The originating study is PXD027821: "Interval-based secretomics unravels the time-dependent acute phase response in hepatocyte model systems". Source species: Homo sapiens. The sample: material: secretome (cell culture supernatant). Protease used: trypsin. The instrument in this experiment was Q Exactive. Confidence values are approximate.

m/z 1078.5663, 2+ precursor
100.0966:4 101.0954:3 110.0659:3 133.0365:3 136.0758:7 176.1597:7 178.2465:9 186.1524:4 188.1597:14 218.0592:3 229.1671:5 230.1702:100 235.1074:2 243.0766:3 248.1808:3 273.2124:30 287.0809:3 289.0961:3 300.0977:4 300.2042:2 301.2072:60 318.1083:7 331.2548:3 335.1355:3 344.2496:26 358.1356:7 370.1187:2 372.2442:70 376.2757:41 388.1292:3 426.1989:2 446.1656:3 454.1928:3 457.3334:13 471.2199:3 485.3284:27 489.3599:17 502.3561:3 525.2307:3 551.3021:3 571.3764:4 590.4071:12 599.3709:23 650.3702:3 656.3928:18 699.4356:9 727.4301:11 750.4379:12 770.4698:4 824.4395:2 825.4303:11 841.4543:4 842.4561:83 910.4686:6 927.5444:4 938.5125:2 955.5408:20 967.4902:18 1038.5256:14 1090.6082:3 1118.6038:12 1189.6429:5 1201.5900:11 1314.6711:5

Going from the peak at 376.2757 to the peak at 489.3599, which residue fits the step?
The difference is 113.0842, which corresponds to leucine or isoleucine (L/I), residue mass 113.0841.

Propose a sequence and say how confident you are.
[TMT6plex]-AALNGADIYAGC[Carbamidomethyl]C[Carbamidomethyl]TLK[TMT6plex] [very high]

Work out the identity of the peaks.
imm(Y)	136.0758
internal GC[Carbamidomethyl]	218.0592
intact tag	230.1702
internal YA	235.1074
a1	273.2124
internal AGC[Carbamidomethyl]	289.0961
b1	301.2072
a2	344.2496
internal NGAD	358.1356
b2	372.2442
y1	376.2757
a3	457.3334
b3	485.3284
y2	489.3599
a4	571.3764
y3	590.4071
b4	599.3709
b5	656.3928
a6	699.4356
b6	727.4301
y4	750.4379
b7-H2O	824.4395
b7-NH3	825.4303
b7	842.4561
y5	910.4686
a8	927.5444
b8-NH3	938.5125
b8	955.5408
y6	967.4902
y7	1038.5256
a9	1090.6082
b9	1118.6038
b10	1189.6429
y8	1201.5900
y9	1314.6711